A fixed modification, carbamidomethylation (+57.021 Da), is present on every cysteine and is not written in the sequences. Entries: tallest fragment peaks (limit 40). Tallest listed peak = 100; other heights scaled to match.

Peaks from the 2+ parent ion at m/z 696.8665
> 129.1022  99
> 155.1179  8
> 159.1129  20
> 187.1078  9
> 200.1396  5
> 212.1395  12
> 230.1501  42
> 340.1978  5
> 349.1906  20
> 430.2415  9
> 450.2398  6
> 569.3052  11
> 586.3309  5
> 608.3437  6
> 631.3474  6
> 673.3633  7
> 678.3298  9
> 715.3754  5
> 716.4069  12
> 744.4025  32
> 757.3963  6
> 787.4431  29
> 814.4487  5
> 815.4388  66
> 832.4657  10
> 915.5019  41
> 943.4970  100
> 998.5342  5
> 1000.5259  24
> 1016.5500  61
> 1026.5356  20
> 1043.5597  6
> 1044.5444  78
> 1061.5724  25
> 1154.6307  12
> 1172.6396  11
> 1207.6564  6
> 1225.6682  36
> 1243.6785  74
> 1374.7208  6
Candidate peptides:
1) SVSRVGSAAQTKAM - 99%
Molecular formula: C56H101N19O20S
Monoisotopic mass: 1391.7191 Da
Matched intensity: 76%
Bond coverage: 10 of 13
Protein match: ATP synthase subunit alpha, mitochondrial (atp-1, Q9XXK1)
Residues: 398-411
Termini: one end was not made by the enzyme
Explained peaks:
a2: 159.1129
b2: 187.1078
internal-KA: 200.1396
internal-TK-H2O: 212.1395
internal-TK: 230.1501
y3: 349.1906
b4: 430.2415
y4: 450.2398
b6-NH3: 569.3052
b6: 586.3309
b7: 673.3633
a8: 716.4069
b8: 744.4025
a9: 787.4431
b9: 815.4388
a10: 915.5019
b10: 943.4970
a11: 1016.5500
b11-H2O: 1026.5356
b11: 1044.5444
b12-H2O: 1154.6307
b12: 1172.6396
b13-H2O: 1225.6682
b13: 1243.6785

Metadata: Organism(s): Caenorhabditis elegans. The sample: strain: syp-4::ha(ie29); gfp::cosa-1(meIs8); genotype: HA-tagged SYP-4, GFP-tagged COSA-1; material: meiotic nuclei from germline; time: young adult (48 hours after L1); medium: peptone-enriched nematode growth medium with E. coli OP50; treatment: bait: anti-HA antibody (SYP-4::HA); extract: anti-HA immunoprecipitation, in-gel digestion. Digestion of the proteins employed chymotrypsin.